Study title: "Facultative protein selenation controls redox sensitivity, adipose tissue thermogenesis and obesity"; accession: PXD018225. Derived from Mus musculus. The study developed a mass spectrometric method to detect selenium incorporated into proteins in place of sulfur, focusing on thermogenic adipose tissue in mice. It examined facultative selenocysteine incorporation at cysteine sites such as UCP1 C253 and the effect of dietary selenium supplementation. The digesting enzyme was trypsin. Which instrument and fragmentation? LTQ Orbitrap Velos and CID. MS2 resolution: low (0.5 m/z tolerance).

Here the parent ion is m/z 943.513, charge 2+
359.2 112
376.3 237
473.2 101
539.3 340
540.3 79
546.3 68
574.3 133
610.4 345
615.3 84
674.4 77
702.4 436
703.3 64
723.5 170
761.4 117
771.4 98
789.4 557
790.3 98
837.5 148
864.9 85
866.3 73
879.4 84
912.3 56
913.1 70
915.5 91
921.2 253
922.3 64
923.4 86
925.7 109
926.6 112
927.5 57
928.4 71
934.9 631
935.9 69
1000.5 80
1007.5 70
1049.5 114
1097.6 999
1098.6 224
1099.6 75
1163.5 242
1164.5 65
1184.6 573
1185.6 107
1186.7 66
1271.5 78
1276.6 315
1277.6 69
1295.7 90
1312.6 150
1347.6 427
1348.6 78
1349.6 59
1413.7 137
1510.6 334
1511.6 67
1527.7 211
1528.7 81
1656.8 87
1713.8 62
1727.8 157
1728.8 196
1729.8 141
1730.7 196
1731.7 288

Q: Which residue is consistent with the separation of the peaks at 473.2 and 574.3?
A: With a residue mass of 101.0, threonine (T) matches the gap of 101.1.

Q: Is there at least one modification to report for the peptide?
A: Yes. On the peptide: a TMT 6/10/11-plex tag on the N-terminus and a TMT 6/10/11-plex tag on K12.

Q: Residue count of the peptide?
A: 12 residues in total.

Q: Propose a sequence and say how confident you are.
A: (+229.16)-ENTQSPYNLAYK(+229.16)
Estimated probability: 0.99
Also possible: none in contention

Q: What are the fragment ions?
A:
359.2  b1
376.3  y1
473.2  b2
539.3  y2
540.3  y2 isotope
546.3  a3
574.3  b3
610.4  y3
674.4  a4
702.4  b4
703.3  b4 isotope
723.5  y4
761.4  a5
771.4  b5-H2O
789.4  b5
790.3  b5 isotope
837.5  y5
934.9  parent-H2O++
1000.5  y6
1049.5  b7
1097.6  y7
1098.6  y7 isotope
1163.5  b8
1164.5  b8 isotope
1184.6  y8
1185.6  y8 isotope
1276.6  b9
1277.6  b9 isotope
1295.7  y9-NH3
1312.6  y9
1347.6  b10
1348.6  b10 isotope
1413.7  y10
1510.6  b11
1511.6  b11 isotope
1527.7  y11
1528.7  y11 isotope

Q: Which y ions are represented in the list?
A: y1, y2, y3, y4, y5, y6, y7, y8, y9, y10 and y11.

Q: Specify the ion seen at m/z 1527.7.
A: The peak at m/z 1527.7 is y11: the last 11 residues (NTQSPYNLAYK), charge 1+.

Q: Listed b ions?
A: b1, b2, b3, b4, b5, b7, b8, b9, b10 and b11.